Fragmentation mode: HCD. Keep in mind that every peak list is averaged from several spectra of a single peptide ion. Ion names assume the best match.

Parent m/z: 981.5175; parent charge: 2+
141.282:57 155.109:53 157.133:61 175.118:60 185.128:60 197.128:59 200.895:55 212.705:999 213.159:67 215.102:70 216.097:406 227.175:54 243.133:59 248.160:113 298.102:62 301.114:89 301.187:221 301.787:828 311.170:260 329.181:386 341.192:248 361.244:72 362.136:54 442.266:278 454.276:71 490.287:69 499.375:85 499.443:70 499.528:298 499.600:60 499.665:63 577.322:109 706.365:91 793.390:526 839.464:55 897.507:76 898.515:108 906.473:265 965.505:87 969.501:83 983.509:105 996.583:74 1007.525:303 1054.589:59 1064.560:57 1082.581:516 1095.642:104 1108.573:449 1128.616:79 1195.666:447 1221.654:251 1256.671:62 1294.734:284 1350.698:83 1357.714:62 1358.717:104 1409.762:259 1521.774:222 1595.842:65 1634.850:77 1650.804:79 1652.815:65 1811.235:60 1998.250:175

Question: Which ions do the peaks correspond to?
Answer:
y_7: 793.390
y_10: 1108.573
y_9: 1007.525
y_8: 906.473
y_11: 1221.654
y_2: 248.160
y_5: 577.322
y_6: 706.365
int. DGQ: 301.114
y_12: 1350.698
y_15: 1650.804
y_3: 361.244
y_4: 490.287
b_2: 213.159
b_12: 1256.671

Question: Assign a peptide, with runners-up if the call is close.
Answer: VLVDGQELTTLSESELTK - very strong

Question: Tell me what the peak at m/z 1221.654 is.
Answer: The identity of the m/z 1221.654 peak is y_11: the last 11 residues (LTTLSESELTK), charge 1+.

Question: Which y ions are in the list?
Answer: y2, y3, y4, y5, y6, y7, y8, y9, y10, y11, y12 and y15.

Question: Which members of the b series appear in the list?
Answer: b2 and b12.